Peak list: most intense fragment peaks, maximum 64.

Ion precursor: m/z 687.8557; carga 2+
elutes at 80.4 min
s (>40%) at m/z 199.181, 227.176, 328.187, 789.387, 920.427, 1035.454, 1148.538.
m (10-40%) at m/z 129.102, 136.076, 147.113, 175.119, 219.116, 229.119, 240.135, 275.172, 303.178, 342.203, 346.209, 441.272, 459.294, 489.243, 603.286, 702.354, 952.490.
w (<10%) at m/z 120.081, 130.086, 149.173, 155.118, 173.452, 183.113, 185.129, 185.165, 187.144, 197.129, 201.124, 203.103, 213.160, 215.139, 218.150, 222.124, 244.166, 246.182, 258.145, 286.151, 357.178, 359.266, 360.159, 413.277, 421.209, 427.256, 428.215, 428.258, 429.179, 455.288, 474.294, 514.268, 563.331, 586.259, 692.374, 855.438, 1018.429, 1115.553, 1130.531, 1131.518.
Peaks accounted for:
- 175.119: y1
- 199.181: a2
- 201.124: internal-LD-CO
- 227.176: b2
- 229.119: internal-LD
- 286.151: y2-NH3
- 303.178: y2
- 342.203: internal-ILD
- 360.159: internal-LDM
- 455.288: b4
- 489.243: y4
- 586.259: y5-NH3
- 603.286: y5
- 702.354: y6
- 789.387: y7
- 920.427: y8
- 1018.429: y9-NH3
- 1035.454: y9
- 1130.531: y10-H2O
- 1131.518: y10-NH3
- 1148.538: y10
Candidate sequences: {"LILDMSVNGEQR": "99%"}
Molecular formula: C57H99N17O20S | Explained intensity: 60% | Backbone bonds with an ion: 9 of 11 | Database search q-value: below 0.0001 | Measured neutral mass: 1373.697 Da | Order not shown by the fragments: G9-E10

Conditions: The sample derives from Fusobacterium nucleatum subsp. nucleatum ATCC 23726. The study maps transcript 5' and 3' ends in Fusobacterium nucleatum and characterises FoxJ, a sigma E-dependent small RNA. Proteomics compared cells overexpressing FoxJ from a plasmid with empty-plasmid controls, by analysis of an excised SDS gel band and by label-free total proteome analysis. The sample: strain: ATCC 23726; material: cells; genome: NZ_CP028109.1. The digesting enzyme was trypsin. Setup: Orbitrap Fusion, HCD.